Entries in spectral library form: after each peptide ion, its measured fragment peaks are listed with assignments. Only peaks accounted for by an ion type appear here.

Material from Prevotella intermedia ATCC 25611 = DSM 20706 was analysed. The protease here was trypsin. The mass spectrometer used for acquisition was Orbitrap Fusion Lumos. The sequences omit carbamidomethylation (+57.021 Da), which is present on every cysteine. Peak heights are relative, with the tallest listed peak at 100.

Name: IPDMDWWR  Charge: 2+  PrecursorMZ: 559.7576
86.096 61 imm L/I
158.092 4 y1-NH3
159.091 5 imm W
175.118 25 y1
183.149 10 a2
185.091 18 int(PD-CO)
211.143 6 b2
213.086 38 int(PD)
344.126 5 int(PDM)
344.171 6 y2-NH3
361.197 9 y2
459.154 10 int(PDMD)
494.212 4 y7-H2O++
503.216 88 y7++
530.255 2 y3-NH3
547.277 43 y3
662.304 24 y4
793.345 65 y5
890.363 3 y6-H2O
891.348 3 y6-NH3
908.371 100 y6
988.405 3 y7-NH3
1005.423 65 y7
Estimated confidence: 0.99

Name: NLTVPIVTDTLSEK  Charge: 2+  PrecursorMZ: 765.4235
183.149 10 int(PI-CO)
200.139 38 a2
211.144 8 int(PI)
228.134 39 b2
311.171 93 b3-H2O
329.181 21 b3
410.239 17 b4-H2O
577.318 13 y5
692.344 10 y6
793.393 15 y7
892.464 16 y8
1102.600 100 y10
1302.719 13 y12
Estimated confidence: 0.99

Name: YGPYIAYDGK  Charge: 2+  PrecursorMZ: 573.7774
84.080 5 imm K-NH3
86.096 8 imm L/I
127.086 12 int(GP-CO)
129.102 19 y1-H2O
130.086 5 y1-NH3
136.075 100 imm Y
147.113 11 y1
155.081 16 int(GP)
185.128 4 int(IA)
186.123 8 y2-H2O
187.107 3 y2-NH3
193.097 14 a2
204.134 54 y2
207.113 2 int(AY-CO)
221.092 13 b2
233.128 60 int(PY-CO)
235.107 3 int(AY)
249.160 6 int(YI-CO)
261.123 42 int(PY)
277.153 3 int(YI)
279.097 2 int(YD)
290.150 7 a3
301.151 4 y3-H2O
318.145 22 b3
319.161 29 y3
348.192 4 int(YIA)
350.135 3 int(AYD)
374.207 12 int(PYI)
407.156 2 int(AYDG)
431.230 3 int(GPYI)
445.245 7 int(PYIA)
453.213 9 a4
463.219 5 int(IAYD)
463.734 34 y8++
481.208 2 b4
482.224 33 y4
492.247 2 y9++
535.250 5 y5-H2O
553.262 76 y5
565.266 2 parent-NH3++
608.309 2 int(PYIAY)
648.336 4 y6-H2O
666.345 75 y6
723.333 5 int(PYIAYD)
829.409 50 y7
926.461 17 y8
983.482 23 y9
Estimated confidence: 0.99